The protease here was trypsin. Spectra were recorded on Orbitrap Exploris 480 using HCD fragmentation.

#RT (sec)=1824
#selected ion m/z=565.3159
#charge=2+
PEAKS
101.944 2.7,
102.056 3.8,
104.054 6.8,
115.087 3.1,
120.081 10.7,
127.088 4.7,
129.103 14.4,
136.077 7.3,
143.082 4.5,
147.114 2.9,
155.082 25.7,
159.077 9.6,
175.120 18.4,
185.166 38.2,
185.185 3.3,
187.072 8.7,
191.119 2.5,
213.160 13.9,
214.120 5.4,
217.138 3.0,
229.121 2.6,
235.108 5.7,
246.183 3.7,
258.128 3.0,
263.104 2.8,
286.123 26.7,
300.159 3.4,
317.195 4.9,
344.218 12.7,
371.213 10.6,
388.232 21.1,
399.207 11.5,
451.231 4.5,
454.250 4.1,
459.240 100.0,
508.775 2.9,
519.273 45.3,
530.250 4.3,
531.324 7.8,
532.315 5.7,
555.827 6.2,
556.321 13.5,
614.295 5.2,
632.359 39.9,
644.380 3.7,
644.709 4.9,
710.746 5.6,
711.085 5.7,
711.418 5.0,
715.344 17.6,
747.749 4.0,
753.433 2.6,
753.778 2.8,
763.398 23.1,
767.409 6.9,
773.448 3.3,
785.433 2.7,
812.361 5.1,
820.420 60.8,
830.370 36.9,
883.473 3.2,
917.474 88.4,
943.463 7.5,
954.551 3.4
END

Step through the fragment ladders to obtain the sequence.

A precursor at m/z 565.3159 with charge 2+ means a neutral mass of 1128.617 Da.

y-ion ladder, read starting at the C-terminus, from H2O plus a proton (19.018):
y1 175.120: +156.102 = R
y3 317.195: +142.075 = possibly A + A
y4 388.232: +71.037 = A
y5 519.273: +131.041 = M
y6 632.359: +113.086 = L/I
y7 763.398: +131.039 = M
y8 820.420: +57.022 = G
y9 917.474: +97.054 = P
MH+ exceeds the last y ion by 212.15, corresponding to tentatively L/I + V, order unknown

Result: [212.15 Da]PGMLMA[142.075 Da]R, incomplete where a mass is shown. I and L are not distinguished.

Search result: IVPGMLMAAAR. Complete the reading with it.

IV weighs 212.152, for the gap of 212.15.
AA weighs 142.074, for the gap of 142.075.
The whole peptide comes to 1128.615 Da, against 1128.617 measured.

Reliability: 0.99
Annotated peaks: immonium M 104.054, int AA-CO 115.087, int PG-CO 127.088, int AA 143.082, int PG 155.082, y1 175.120, a2 185.166, b2 213.160, int AAA 214.120, int PGM 286.123, y3 317.195, y4 388.232, int PGML 399.207, y9++ 459.240, y10++ 508.775, y5 519.273, int PGMLM 530.250, y6 632.359, y7 763.398, y8 820.420, y9 917.474
Further peaks fit a co-eluting peptide: DAIDTYFER/2 at m/z 565.26, with b2 187.072, b3 300.159, y3 451.231, y4 614.295, y5 715.344, y6 830.370, y7 943.463